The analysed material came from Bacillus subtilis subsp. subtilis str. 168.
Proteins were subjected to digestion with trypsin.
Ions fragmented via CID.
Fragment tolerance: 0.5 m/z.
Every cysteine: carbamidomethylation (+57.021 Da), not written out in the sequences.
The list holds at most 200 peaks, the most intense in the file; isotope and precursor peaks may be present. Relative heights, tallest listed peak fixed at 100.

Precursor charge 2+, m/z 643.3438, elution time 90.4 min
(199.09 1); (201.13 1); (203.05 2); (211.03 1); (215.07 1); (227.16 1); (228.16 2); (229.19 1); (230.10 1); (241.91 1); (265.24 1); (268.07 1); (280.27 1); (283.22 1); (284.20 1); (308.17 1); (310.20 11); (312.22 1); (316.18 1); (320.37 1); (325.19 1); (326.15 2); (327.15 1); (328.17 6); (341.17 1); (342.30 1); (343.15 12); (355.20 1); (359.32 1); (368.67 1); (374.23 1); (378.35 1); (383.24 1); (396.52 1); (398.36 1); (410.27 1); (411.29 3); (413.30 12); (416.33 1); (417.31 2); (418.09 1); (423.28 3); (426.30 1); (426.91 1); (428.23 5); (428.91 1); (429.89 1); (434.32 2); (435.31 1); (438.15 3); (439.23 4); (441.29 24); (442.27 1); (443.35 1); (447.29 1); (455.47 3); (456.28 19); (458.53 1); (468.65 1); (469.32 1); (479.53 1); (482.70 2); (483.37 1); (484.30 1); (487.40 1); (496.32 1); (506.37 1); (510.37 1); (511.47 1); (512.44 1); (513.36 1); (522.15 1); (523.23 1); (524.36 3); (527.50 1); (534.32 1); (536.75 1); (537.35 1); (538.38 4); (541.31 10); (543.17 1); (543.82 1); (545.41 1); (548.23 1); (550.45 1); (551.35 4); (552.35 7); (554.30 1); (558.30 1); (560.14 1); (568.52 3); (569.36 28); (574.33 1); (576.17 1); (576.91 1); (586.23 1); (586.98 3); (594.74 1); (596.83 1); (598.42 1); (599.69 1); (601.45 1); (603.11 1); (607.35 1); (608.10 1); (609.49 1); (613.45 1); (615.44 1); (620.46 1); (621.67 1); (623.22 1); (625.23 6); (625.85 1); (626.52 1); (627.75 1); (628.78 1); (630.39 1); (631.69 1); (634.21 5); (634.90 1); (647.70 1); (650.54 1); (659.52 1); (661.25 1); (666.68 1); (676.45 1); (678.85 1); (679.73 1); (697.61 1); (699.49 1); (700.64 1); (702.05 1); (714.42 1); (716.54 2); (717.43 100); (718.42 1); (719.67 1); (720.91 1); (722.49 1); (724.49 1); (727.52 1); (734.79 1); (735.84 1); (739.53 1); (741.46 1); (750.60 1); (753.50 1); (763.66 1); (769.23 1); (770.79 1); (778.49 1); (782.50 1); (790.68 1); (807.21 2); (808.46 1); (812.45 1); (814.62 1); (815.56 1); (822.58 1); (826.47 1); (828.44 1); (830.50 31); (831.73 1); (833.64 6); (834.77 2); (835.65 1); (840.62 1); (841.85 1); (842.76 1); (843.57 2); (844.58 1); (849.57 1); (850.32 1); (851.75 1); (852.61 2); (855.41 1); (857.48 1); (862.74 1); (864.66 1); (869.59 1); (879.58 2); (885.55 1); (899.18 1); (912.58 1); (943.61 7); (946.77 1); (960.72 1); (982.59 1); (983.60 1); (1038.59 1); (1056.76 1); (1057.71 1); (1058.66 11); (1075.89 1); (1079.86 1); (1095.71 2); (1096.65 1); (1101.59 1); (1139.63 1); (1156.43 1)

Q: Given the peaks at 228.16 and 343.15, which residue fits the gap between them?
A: For a gap of 114.99, the match is aspartate (D), with residue mass 115.03.

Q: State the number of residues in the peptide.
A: 11 residues in total.

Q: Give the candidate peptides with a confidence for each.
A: LNDIIPGEWTK
How sure: 0.99

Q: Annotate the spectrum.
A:
  717.43 y6
  830.50 y7
  569.36 b5
  456.28 b4
  343.15 b3
  1058.66 y9
  541.31 a5
  943.61 y8
  552.35 b5-NH3
  428.23 a4
  551.35 b5-H2O
  439.23 b4-NH3
  438.15 b4-H2O
  586.98 y10++
  228.16 b2
  417.31 y3-NH3
  718.42 y6 isotope

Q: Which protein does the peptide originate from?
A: Immunity protein YezG (yezG, C0H3X4), residues 12 to 22.

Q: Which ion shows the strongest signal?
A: mz=717.43; ion=y6; description=the last 6 residues (PGEWTK), charge 1+

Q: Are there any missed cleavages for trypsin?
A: No missed sites.

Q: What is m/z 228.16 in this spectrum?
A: m/z 228.16 corresponds to b2, i.e. the first 2 residues (LN), charge 1+.